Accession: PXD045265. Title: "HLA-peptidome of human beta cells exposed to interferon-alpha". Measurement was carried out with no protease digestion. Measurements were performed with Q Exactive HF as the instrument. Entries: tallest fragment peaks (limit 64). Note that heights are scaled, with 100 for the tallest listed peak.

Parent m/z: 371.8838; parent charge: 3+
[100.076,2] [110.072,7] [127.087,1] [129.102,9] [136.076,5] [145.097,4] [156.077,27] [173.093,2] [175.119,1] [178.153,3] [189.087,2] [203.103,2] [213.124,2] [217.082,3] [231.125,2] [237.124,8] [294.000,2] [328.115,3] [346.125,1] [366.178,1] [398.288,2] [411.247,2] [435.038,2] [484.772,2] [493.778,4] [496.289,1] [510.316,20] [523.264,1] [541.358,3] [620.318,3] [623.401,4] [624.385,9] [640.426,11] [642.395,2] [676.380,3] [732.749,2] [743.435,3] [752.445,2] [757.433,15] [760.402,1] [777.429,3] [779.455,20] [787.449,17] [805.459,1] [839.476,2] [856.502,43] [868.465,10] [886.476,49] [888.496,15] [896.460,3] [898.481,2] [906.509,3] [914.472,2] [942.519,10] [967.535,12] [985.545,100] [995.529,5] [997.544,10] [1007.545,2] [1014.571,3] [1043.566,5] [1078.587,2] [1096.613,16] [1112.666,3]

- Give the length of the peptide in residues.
  It contains 9 residues.

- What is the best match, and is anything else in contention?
  * KESELPRRV, probability 99%

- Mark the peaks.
  y8 at 985.545, y7 at 856.502, y4-17 at 510.316, y8-18 at 967.535, y5 at 640.426, y5-17 at 623.401, internal ESE-18 at 328.115, y1-18 at 100.076, y6-17 at 752.445, b3^2 at 173.093, y7-17 at 839.476, internal ELPR at 496.289, internal ESE at 346.125

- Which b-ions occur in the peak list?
  b3.

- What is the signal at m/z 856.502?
  m/z 856.502, ion y7, the last 7 residues (SELPRRV), charge 1+.

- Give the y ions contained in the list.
  y5, y7 and y8.

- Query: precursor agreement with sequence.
  Using the theoretical m/z of 371.8840, one obtains an error of -0.6 ppm.